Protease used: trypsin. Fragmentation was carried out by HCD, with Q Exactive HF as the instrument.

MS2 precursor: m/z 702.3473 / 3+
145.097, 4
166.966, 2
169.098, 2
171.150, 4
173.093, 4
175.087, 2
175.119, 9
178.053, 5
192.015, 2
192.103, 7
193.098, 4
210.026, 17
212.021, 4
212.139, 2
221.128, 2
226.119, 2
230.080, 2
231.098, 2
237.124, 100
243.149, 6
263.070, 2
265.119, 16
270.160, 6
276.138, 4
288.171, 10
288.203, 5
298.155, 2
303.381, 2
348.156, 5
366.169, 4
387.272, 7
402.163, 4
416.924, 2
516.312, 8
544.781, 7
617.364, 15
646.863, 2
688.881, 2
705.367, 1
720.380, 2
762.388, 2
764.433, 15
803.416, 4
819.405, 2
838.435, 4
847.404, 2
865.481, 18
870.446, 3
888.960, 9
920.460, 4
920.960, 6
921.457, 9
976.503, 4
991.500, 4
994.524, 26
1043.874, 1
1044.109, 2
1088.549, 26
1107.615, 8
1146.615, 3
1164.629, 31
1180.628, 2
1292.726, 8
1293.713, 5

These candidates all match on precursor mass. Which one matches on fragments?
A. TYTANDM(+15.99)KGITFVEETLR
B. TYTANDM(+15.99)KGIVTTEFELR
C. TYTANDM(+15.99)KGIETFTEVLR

C, sequence TYTANDM(+15.99)KGIETFTEVLR. The b and y ion matches total 12 for A, 12 for B and 17 for C.

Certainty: 99%
Fragment assignments:
- 145.097: int. TA-CO
- 173.093: int. TA
- 175.119: y1
- 230.080: int. ND
- 231.098: int. ET
- 237.124: a2
- 263.070: int. DM(+15.99)
- 265.119: b2
- 276.138: int. M(+15.99)K
- 288.203: y2
- 348.156: b3-H2O
- 366.169: b3
- 387.272: y3
- 402.163: int. TAND
- 516.312: y4
- 617.364: y5
- 646.863: y11²⁺
- 720.380: y12²⁺
- 764.433: y6
- 838.435: y15-CH4SO²⁺
- 865.481: y7
- 870.446: y15²⁺
- 888.960: y16-CH4SO²⁺
- 920.960: y16²⁺
- 921.457: y16²⁺ 13C
- 976.503: y8-H2O
- 994.524: y8
- 1107.615: y9
- 1146.615: y10-H2O
- 1164.629: y10
- 1292.726: y11